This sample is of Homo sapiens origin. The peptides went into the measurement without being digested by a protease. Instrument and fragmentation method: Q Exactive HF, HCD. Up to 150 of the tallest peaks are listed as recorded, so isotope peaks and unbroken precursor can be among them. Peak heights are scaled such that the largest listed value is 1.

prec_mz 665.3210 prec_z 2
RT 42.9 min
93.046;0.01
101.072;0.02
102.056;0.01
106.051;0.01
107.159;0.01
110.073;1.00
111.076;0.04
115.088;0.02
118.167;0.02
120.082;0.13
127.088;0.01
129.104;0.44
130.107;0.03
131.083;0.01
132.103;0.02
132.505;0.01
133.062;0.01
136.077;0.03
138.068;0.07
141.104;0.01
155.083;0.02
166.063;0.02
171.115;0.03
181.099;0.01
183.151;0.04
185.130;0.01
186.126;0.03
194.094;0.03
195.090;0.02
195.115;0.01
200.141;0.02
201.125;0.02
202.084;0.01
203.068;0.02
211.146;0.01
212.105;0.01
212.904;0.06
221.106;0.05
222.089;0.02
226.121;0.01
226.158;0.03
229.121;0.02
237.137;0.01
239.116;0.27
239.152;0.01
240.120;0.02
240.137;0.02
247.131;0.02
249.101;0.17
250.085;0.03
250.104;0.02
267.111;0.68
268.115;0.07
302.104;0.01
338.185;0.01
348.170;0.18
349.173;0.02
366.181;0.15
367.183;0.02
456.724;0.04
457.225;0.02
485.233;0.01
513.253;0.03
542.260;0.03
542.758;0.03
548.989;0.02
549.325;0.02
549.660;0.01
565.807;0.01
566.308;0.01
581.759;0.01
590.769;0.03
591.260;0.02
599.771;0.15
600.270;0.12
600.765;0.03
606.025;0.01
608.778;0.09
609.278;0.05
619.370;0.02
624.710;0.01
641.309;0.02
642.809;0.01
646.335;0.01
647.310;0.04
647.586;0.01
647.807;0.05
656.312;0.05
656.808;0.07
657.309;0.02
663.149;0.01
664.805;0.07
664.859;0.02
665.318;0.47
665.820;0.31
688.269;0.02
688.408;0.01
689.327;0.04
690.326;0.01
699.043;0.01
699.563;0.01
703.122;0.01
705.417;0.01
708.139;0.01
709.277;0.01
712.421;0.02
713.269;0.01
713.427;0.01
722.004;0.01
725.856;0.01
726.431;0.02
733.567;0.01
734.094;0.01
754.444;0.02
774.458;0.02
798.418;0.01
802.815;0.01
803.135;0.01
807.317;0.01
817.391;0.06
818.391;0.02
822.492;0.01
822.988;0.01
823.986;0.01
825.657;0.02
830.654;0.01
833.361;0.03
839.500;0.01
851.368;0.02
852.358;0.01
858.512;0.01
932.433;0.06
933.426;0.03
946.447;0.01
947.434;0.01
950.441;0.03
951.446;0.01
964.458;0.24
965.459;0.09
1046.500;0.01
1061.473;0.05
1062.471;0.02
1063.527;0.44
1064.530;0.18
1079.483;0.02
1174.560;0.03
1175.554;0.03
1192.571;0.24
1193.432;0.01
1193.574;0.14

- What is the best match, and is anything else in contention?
  HEVFQRDGNDL
Est. probability: 0.99

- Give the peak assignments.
    132.103 y1
  247.131 y2
  689.327 y6
  817.391 y7
  964.458 y8
  1063.527 y9
  1192.571 y10
  267.111 b2
  366.181 b3
  513.253 b4
  641.309 b5
  456.724 b7^2+
  485.233 b8^2+
  542.260 b9^2+
  599.771 b10^2+
  229.121 y2-H2O
  946.447 y8-H2O
  947.434 y8-NH3
  1046.500 y9-NH3
  1174.560 y10-H2O
  249.101 b2-H2O
  348.170 b3-H2O
  590.769 b10-H2O^2+
  591.260 b10-NH3^2+
  239.116 a2
  338.185 a3
  656.312 prec-H2O^2+
  656.808 prec-NH3^2+
  665.318 prec^2+
  457.225 QRDG internal
  101.072 imm(Q)
  102.056 imm(E)
  110.073 imm(H)
  120.082 imm(F)
  111.076 imm(H) M+1
  240.120 a2 M+1
  250.104 b2-H2O M+1
  268.115 b2 M+1
  349.173 b3-H2O M+1
  367.183 b3 M+1
  542.758 b9^2+ M+1
  600.270 b10^2+ M+1
  600.765 b10^2+ M+2
  657.309 prec-NH3^2+ M+1
  665.820 prec^2+ M+1
  690.326 y6 M+1
  818.391 y7 M+1
  965.459 y8 M+1
  1064.530 y9 M+1
  1175.554 y10-H2O M+1
  1193.574 y10 M+1

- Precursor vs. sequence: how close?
  The mass error is +12.4 ppm, as the calculated m/z is 665.3127.

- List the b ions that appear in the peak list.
  b2, b3, b4, b5, b7, b8, b9 and b10.